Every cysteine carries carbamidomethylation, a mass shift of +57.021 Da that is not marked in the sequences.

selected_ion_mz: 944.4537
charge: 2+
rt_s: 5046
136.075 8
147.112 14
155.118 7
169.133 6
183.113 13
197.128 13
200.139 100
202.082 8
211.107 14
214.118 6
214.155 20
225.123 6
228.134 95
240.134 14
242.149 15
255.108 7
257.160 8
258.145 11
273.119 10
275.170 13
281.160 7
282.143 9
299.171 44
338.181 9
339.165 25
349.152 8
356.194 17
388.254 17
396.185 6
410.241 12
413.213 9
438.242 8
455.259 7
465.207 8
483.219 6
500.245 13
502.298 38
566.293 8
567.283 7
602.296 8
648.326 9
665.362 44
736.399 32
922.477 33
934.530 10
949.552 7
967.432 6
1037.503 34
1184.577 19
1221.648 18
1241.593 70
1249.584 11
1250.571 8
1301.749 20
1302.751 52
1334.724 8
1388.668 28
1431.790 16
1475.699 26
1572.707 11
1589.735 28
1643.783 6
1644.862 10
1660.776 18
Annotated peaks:
Imm-Y 136.075
y1 147.112
a2 200.139
internal NS 202.082
b2-17 211.107
internal LQ-28 214.155
b2 228.134
internal LQ 242.149
internal ANS-18 255.108
y2-18 257.160
y2-17 258.145
internal ANS 273.119
y2 275.170
b3-18 281.160
b3-17 282.143
b3 299.171
internal NSF 349.152
internal NLQ 356.194
y3 388.254
b4-17 396.185
b4 413.213
b5-17 483.219
b5 500.245
y4 502.298
y5 665.362
y6 736.399
y7 922.477
y8 1037.503
y9 1184.577
y10 1241.593
y11 1388.668
y12 1475.699
y13-17 1572.707
y13 1589.735
y14 1660.776
Call: NLANSFGFDWAYNLQK (almost certain)
Monoisotopic mass: 1886.8951 Da; Precursor mass error: -1.2 ppm; Bonds covered: 14 of 15; Protein match: Apolipophorins (100120378, A0A7M7G5E8); Stretches of unproven order: N1-L2

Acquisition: The sample was prepared from Nasonia vitripennis. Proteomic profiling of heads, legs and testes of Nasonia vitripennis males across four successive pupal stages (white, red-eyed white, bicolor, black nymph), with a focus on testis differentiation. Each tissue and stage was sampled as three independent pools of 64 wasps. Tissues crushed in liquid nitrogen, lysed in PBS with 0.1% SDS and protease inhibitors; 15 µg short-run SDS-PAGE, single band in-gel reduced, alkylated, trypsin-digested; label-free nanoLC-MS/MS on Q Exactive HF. Protease: trypsin. Data were collected on Q Exactive HF.